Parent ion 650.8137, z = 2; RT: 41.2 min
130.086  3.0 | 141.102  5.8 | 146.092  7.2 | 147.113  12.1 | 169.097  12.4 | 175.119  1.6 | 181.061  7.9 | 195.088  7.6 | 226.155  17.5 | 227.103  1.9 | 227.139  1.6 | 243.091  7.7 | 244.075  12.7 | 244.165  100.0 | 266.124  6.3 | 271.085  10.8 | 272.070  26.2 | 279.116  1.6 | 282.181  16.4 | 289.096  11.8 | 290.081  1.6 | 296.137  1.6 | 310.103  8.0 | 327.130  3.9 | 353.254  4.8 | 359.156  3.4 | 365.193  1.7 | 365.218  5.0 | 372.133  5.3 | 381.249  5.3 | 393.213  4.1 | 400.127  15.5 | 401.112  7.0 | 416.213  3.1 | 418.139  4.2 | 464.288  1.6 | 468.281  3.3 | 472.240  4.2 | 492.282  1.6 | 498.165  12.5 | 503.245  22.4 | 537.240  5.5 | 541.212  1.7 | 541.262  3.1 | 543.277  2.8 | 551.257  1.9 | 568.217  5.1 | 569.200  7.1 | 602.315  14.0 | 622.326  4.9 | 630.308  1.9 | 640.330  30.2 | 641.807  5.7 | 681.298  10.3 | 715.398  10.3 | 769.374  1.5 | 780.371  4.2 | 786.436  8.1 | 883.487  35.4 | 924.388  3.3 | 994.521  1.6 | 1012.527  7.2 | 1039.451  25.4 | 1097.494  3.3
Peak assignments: 244.165 y2, 883.487 y9, 272.070 b2-NH3, 1039.451 b10-H2O, 503.245 y5, 226.155 y2-H2O, 282.181 PAL internal, 400.127 b3-H2O, 602.315 y6, 498.165 b4-NH3, 169.097 PA internal, 147.113 y1, 289.096 b2, 271.085 b2-H2O, 715.398 y7, 681.298 b6-H2O, 786.436 y8, 1012.527 y10, 569.200 b5-NH3, 401.112 b3-NH3, 141.102 PA-CO internal, 641.807 prec-H2O++, 381.249 PALV internal, 568.217 b5-H2O, 780.371 b7-H2O, 418.139 b3, 359.156 VSGD internal, 468.281 PALVS internal, 416.213 y4, 130.086 y1-NH3, 227.103 EP internal, 290.081 C[+57.0215]E internal, 994.521 y10-H2O, 227.139 y2-NH3
Best match: QC[+57.0215]EPALVSGDPK (prob. 0.99)
Theoretical neutral mass: 1299.6129 Da
Explained intensity: 74%
Protein match: Beta-galactosidase (KK1_014743, A0A151SX02)
Residues: 328-339
Organism: Cajanus cajan
Precursor neutral mass: 1299.613 Da

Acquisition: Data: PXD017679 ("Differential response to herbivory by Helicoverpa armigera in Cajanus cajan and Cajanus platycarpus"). Sample organism: Cajanus cajan. Experimental condition: material: leaf. Enzyme used for proteolysis: trypsin. Tandem mass spectra were obtained on Q Exactive HF.